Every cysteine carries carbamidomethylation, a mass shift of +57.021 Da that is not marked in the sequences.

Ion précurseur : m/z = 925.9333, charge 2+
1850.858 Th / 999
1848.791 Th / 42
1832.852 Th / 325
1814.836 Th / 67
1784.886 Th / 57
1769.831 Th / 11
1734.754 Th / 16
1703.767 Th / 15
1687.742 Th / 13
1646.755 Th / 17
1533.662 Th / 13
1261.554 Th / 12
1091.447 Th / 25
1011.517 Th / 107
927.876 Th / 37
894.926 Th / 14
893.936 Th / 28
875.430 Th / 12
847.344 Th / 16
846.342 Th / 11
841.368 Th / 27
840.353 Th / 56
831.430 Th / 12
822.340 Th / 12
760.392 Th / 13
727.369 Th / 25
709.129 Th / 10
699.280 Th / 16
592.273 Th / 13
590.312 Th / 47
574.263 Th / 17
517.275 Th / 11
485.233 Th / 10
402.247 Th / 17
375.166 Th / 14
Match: FGLQGSAVASSFGNM(ox)M(ox)SK
Match confidence: probable
PTMs: oxidation on M15 and oxidation on M16
Elemental formula: C78H123N21O27S2
Theoretical neutral mass: 1849.8339 Da
Precursor mass error: +9.8 ppm
Intensity explained: 6%
Backbone bonds with an ion: 8 of 17
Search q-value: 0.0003
Protein: Pantothenate kinase 1 (Pank1, Q8K4K6)
Observed mass: 1849.852 Da
Ion assignments:
m/z 699.28: y6
m/z 846.34: y7
m/z 1091.45: y10
m/z 1261.55: y12
m/z 1533.66: y15
m/z 1646.76: y16
m/z 1703.77: y17
m/z 760.39: b8
m/z 831.43: b9

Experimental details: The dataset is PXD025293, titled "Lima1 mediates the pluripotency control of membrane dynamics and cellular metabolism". The biological material was derived from Mus musculus. Conditions of this sample: treatment: proximity-dependent biotinylation of Lima1 interactors; extract: anti-biotin antibody enrichment of biotinylated peptides. Peptides were produced with trypsin as the protease. Acquisition was done on timsTOF Pro. Note that fragments of known charge are reported as if singly charged.